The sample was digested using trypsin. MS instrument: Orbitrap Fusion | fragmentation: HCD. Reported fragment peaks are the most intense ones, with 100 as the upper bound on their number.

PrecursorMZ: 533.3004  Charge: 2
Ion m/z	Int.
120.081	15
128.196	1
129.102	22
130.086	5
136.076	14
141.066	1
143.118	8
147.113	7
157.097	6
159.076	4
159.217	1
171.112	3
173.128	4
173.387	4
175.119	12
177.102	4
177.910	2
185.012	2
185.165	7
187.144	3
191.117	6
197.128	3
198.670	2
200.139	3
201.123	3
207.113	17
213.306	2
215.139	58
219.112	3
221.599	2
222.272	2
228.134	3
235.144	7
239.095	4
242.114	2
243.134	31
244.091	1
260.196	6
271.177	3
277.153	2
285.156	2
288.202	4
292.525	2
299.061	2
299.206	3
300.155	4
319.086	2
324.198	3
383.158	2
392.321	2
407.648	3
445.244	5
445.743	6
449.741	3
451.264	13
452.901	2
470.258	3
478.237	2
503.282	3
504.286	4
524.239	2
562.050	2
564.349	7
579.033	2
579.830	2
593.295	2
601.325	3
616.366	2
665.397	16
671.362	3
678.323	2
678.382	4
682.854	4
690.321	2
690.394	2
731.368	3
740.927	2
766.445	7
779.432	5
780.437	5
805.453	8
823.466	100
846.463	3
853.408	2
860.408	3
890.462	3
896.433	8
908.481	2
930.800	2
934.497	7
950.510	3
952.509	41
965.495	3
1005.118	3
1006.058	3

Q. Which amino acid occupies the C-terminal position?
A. Arginine, i.e. R.

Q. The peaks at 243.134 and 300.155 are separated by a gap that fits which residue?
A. The peaks are 57.021 apart, matching glycine (G) with residue mass 57.021.

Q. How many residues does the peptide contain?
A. Peptide length = 9 residues.

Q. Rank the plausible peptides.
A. IEGTTLYIR (confidence 99%)

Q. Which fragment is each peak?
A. 136.076 = imm(Y); 141.066 = internal-GT-H2O; 159.076 = internal-GT; 175.119 = y1; 215.139 = a2; 243.134 = b2; 271.177 = y2-NH3; 277.153 = internal-LY; 288.202 = y2; 300.155 = b3; 324.198 = y5-H2O++; 451.264 = y3; 564.349 = y4; 665.397 = y5; 766.445 = y6; 805.453 = y7-H2O; 823.466 = y7; 934.497 = y8-H2O; 952.509 = y8

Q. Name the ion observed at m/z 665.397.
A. The peak at m/z 665.397 is assigned to y5, which represents the last 5 residues (TLYIR), charge 1+.